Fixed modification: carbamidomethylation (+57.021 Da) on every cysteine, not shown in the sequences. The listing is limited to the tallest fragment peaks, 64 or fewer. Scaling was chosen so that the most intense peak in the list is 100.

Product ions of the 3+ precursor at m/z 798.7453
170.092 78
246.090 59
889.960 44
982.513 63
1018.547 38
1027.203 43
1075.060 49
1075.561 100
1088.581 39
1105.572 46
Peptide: NMSVIAHVDHGKSTLSDSLVQR - low
Fragment assignments:
170.092 78 none
246.090 59 b(2)
889.960 44 y(16)^2
982.513 63 none
1018.547 38 y(9)
1027.203 43 none
1075.060 49 y(20)^2
1075.561 100 y(20)^2+i
1088.581 39 none
1105.572 46 y(10)

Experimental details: Species sampled: Aspergillus brasiliensis CBS 101740. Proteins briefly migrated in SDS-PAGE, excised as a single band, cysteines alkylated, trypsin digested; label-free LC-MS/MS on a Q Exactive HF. Sample details: strain: CBS 101740; material: conidia; treatment: untreated control; dose: 0 J/cm2. The protease used was trypsin. Run on Q Exactive HF.